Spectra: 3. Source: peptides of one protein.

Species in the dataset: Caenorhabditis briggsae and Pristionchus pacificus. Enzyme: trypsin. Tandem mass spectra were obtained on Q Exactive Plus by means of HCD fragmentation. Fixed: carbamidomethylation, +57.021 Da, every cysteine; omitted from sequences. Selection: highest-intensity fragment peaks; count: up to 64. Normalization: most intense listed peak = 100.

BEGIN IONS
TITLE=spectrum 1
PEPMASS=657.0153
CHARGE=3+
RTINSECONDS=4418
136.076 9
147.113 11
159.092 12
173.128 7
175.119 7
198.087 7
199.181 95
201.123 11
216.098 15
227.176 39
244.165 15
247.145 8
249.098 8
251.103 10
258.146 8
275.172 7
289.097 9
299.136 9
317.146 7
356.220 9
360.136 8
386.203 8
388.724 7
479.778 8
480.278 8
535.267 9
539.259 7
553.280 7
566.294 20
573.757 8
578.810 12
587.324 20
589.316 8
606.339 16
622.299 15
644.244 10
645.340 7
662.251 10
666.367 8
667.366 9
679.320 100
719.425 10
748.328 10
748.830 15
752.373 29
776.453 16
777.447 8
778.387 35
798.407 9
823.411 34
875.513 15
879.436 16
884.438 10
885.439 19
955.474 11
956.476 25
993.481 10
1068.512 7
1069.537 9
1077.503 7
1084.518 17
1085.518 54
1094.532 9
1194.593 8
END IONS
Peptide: QHGALVIGVTNTVGSSICR
Confidence: 99%
Peak annotations: 175.12: y(1), 249.10: b(2)-NH3, 258.15: int. GVT, 299.14: int. TNT-H2O, 317.15: int. TNT, 388.72: b(8)++, 479.78: b(10)-H2O++, 480.28: b(10)-H2O++ iso1, 535.27: y(4), 539.26: y(10)-NH3++, 587.32: b(12)-H2O++, 589.32: b(6)-NH3, 606.34: b(6), 622.30: y(5), 679.32: y(6), 719.43: b(7), 776.45: b(8), 778.39: y(7), 875.51: b(9), 879.44: y(8), 993.48: y(9), 1077.50: y(10)-NH3, 1094.53: y(10)

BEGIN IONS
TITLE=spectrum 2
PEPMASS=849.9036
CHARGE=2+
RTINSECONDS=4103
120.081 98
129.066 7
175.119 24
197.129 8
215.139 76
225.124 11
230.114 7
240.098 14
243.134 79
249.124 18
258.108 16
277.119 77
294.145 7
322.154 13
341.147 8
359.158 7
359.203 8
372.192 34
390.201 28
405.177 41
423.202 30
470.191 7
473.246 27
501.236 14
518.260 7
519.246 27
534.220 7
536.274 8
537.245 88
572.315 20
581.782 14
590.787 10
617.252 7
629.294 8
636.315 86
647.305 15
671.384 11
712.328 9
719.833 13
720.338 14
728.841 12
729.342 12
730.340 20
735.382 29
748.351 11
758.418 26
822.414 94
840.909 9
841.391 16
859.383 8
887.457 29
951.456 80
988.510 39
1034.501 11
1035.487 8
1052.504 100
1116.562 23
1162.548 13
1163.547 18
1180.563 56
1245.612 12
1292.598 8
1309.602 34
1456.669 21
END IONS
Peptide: EIFEQTESVVNTM[+15.9949]R
Confidence: 99%
Peak annotations: 120.08: imm F, 175.12: y(1), 215.14: a(2), 225.12: b(2)-H2O, 230.11: int. QT, 240.10: int. EQ-H2O, 243.13: b(2), 249.12: int. FE-CO, 258.11: int. EQ, 277.12: int. FE, 322.15: y(2), 341.15: int. EQT-H2O, 359.16: int. EQT, 359.20: y(3)-CH4SO, 372.19: b(3)-H2O, 390.20: b(3), 405.18: int. FEQ, 423.20: y(3), 473.25: y(4)-CH4SO, 501.24: b(4)-H2O, 518.26: int. IFEQ, 519.25: b(4), 537.25: y(4), 572.32: y(5)-CH4SO, 581.78: y(10)-H2O++, 590.79: y(10)++, 629.29: b(5)-H2O, 636.32: y(5), 647.31: b(5), 671.38: y(6)-CH4SO, 719.83: y(12)-H2O++, 720.34: y(12)-H2O++ iso1, 728.84: y(12)++, 729.34: y(12)++ iso1, 730.34: b(6)-H2O, 735.38: y(6), 748.35: b(6), 758.42: y(7)-CH4SO, 822.41: y(7), 841.39: prec-NH3++, 859.38: b(7)-H2O, 887.46: y(8)-CH4SO, 951.46: y(8), 988.51: y(9)-CH4SO, 1034.50: y(9)-H2O, 1035.49: y(9)-NH3, 1052.50: y(9), 1116.56: y(10)-CH4SO, 1163.55: y(10)-NH3, 1180.56: y(10), 1245.61: y(11)-CH4SO, 1309.60: y(11), 1456.67: y(12)

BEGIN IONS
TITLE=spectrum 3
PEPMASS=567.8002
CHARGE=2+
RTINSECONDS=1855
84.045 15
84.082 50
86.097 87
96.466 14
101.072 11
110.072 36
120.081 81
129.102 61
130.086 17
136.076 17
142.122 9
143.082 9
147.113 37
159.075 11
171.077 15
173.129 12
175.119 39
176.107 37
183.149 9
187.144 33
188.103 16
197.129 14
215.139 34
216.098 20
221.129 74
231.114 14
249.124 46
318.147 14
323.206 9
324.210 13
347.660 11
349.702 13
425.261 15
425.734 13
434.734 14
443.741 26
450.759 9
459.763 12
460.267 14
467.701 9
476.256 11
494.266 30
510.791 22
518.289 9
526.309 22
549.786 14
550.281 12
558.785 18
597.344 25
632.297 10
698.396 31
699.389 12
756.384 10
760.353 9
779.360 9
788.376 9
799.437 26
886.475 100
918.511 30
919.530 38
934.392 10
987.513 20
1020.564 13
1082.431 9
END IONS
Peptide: FTSTTATHLR
Confidence: 99%
Peak annotations: 86.10: imm L/I, 110.07: imm H, 120.08: imm F, 175.12: y(1), 221.13: a(2), 231.11: b(2)-H2O, 249.12: b(2), 318.15: b(3)-H2O, 349.70: y(6)++, 425.26: y(3), 434.73: y(8)-H2O++, 443.74: y(8)++, 494.27: y(9)++, 526.31: y(4), 597.34: y(5), 698.40: y(6), 799.44: y(7), 886.48: y(8), 987.51: y(9)

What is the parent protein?
glutamine--fructose-6-phosphate transaminase (isomerizing) (WBGene00105940, A0A2A6CML9, Pristionchus pacificus).

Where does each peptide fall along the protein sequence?
FTSTTATHLR (257-266), EIFEQTESVVNTMR (418-431), QHGALVIGVTNTVGSSICR (527-545).

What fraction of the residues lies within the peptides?
6% of the sequence (43 out of 771 residues).